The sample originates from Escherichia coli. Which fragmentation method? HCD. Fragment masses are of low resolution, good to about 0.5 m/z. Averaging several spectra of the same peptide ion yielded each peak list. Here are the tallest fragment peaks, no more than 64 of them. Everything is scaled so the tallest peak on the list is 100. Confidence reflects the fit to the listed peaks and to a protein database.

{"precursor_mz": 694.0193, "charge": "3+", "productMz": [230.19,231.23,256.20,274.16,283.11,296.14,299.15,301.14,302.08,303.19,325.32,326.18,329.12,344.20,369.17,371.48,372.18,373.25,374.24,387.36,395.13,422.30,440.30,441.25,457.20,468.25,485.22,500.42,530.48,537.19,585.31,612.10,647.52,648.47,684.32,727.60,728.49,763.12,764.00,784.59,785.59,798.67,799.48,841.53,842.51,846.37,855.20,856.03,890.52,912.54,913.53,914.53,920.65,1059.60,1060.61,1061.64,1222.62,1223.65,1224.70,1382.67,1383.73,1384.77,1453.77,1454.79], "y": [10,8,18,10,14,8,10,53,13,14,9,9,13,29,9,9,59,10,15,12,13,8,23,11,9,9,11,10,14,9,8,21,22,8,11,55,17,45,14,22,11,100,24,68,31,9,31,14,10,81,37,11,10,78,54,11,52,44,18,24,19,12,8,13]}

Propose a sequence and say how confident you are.
#1 ADNAIAAAC[Carbamidomethyl]YFAGHFLIVR (confidence 99%)

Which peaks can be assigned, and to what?
798.67 [y14^2+] | 912.54 [y8] | 1059.60 [y9] | 841.53 [y7] | 372.18 [b4] | 727.60 [y12^2+] | 1060.61 [y9 isotope] | 301.14 [b3] | 1222.62 [y10] | 763.12 [y13^2+] | 1223.65 [y10 isotope] | 913.53 [y8 isotope] | 842.51 [y7 isotope] | 855.20 [y15^2+] | 344.20 [a4] | 1382.67 [y11] | 647.52 [y5] | 784.59 [y6] | 612.10 [y10^2+] | 1383.73 [y11 isotope] | 256.20 [y2-H2O] | 530.48 [y9^2+] | 283.11 [b3-H2O] | 387.36 [y3] | 785.59 [y6 isotope] | 485.22 [b5] | 274.16 [y2] | 890.52 [y16^2+] | 373.25 [b4 isotope] | 500.42 [y4] | 468.25 [b5-NH3] | 648.47 [y5 isotope] | 1453.77 [y12]

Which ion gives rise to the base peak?
m/z 798.67 is assigned as y14^2+, that is, the last 14 residues (AAACYFAGHFLIVR), charge 2+.

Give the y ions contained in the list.
y2, y3, y4, y5, y6, y7, y8, y9, y10, y11, y12, y13, y14, y15 and y16.